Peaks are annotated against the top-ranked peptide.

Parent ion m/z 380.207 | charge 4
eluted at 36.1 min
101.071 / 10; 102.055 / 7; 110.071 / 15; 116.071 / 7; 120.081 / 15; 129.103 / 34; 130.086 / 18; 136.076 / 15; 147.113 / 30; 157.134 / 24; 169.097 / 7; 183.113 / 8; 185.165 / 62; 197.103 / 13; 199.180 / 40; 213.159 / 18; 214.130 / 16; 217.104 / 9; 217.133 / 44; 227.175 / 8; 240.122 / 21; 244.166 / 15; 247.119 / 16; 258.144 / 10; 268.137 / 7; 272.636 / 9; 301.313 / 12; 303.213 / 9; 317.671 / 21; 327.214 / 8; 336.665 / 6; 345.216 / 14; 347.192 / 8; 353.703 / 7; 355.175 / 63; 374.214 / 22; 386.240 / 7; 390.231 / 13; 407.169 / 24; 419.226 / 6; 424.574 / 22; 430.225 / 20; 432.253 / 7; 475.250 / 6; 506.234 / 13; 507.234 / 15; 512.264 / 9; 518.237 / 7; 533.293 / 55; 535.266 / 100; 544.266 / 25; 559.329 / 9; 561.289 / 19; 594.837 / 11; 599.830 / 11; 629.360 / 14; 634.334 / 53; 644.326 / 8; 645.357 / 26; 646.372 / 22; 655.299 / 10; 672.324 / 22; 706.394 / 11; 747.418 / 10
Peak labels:
  147.113 y(1)
  303.213 y(2)
  432.253 y(3)
  535.266 y(4)
  268.137 y(4)²⁺
  634.334 y(5)
  317.671 y(5)²⁺
  747.418 y(6)
  374.214 y(6)²⁺
  214.130 b(2)
  327.214 b(3)
  430.225 b(4)
  544.266 b(5)
  272.636 b(5)²⁺
  672.324 b(6)
  336.665 b(6)²⁺
  129.103 y(1)-H2O
  130.086 y(1)-NH3
  518.237 y(4)-NH3
  644.326 y(11)-NH3²⁺
  197.103 b(2)-NH3
  655.299 b(6)-NH3
  101.071 Imm-Q
  102.055 Imm-E
Candidate peptides:
1. GRICNQVLVCERK 99%
Modifications: none
Molecular formula: C62H112N22O18S2
Monoisotopic mass: 1516.7966 Da
From protein: Succinate--CoA ligase [ADP-forming] subunit beta, mitochondrial (Sucla2, Q9Z2I9)
Position in protein: 149-161
Organism: Mus musculus
Precursor neutral mass: 1516.799 Da
Stretches of unproven order: G1-R2

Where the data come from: Species sampled: Mus musculus. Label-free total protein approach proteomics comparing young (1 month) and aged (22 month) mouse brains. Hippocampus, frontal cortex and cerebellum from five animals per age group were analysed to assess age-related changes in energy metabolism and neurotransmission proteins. Sample details: strain: C57BL/10J; extract: SDS lysate, MED FASP LysC and trypsin digest. For digestion, trypsin was used. Fragmentation: HCD; instrument: Q Exactive HF.